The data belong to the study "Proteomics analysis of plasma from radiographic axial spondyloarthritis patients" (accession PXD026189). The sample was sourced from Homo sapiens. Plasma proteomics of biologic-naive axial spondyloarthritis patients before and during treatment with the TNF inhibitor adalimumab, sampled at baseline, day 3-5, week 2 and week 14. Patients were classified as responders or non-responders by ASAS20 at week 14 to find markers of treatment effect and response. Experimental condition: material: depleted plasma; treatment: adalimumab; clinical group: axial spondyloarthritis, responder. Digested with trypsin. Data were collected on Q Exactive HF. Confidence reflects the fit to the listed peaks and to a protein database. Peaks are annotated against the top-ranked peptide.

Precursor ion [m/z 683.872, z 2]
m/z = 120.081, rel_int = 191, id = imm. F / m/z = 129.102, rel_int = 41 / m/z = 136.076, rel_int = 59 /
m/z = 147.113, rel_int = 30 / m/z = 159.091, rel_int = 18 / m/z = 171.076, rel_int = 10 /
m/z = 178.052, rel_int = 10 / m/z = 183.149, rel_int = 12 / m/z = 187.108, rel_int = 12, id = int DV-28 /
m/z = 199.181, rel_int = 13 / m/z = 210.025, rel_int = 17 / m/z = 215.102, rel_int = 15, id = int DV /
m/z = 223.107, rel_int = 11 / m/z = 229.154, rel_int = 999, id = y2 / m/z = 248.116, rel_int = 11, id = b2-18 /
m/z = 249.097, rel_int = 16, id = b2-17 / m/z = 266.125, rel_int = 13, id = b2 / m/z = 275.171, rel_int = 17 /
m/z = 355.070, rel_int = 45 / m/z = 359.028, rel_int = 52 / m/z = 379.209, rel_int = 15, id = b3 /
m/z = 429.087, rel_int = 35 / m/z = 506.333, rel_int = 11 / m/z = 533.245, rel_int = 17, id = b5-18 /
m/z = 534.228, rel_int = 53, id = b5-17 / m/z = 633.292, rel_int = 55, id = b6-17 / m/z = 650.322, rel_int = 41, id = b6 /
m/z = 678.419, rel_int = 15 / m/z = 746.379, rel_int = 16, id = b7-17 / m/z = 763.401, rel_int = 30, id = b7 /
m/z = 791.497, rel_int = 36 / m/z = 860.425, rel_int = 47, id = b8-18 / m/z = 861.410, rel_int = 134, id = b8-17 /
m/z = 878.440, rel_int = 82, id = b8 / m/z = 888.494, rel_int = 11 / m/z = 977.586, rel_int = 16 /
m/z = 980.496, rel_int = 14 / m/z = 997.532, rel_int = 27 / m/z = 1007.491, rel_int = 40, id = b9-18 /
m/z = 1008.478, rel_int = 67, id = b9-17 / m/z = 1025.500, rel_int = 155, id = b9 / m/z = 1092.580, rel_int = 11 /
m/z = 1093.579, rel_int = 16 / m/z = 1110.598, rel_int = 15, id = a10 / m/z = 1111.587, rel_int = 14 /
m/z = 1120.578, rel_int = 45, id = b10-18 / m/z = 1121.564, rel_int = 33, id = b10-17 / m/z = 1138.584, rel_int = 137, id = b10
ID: QHLGDVLN[Deamidated]FLPL
Conf.: 99%
PTMs: deamidation on N8 | Matched intensity: 81% | Precursor neutral mass: 1365.729 Da | Order not shown by the fragments: Q1-H2, G4-V6, P11-L12